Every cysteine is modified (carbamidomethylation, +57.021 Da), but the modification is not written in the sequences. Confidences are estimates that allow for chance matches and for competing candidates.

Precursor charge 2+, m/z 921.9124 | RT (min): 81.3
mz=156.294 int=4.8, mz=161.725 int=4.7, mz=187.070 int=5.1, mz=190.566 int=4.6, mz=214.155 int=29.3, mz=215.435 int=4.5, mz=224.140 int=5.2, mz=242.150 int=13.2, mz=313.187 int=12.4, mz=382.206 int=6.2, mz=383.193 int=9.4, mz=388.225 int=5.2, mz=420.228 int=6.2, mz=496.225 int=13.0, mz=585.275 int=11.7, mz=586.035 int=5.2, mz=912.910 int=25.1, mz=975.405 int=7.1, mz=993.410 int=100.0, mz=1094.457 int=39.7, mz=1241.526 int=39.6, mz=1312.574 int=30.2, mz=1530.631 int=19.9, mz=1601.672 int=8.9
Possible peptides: {"QLASMAFTPCGSQDMAK": "90%"}
Mods: only the fixed ones | Elemental formula: C76H123N21O26S3 | Calculated mass: 1841.8110 Da | Mass error: -0.4 ppm | Explained intensity: 87% | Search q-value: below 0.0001 | Protein: Recombination-associated protein RdgC (rdgC, Q8XEA1) | Protein positions: 26-42 | Precursor neutral mass: 1841.810 Da | Residues the ladder does not order: Q1-L2, S4-M5, P9-K17
Fragment ions:
993.41 → y9
1094.46 → y10
1241.53 → y11
1312.57 → y12
1530.63 → y14
1601.67 → y15
242.15 → b2
313.19 → b3
975.41 → y9-18
224.14 → b2-18
382.21 → b4-18
383.19 → b4-17
585.28 → b6-17
214.16 → a2
912.91 → prec-18(2+)

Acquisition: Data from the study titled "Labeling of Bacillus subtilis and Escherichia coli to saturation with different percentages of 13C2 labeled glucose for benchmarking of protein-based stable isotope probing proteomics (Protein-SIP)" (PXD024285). The study covers Escherichia coli and Bacillus subtilis subsp. subtilis 6051-HGW. Experimental condition: strain: K12; material: cells; medium: M9 minimal medium with glucose; treatment: glucose-2-13C labeling; dose: 0% 13C2 glucose (natural abundance). Enzymatic digestion was performed using trypsin. Which instrument and fragmentation? Q Exactive Plus and HCD.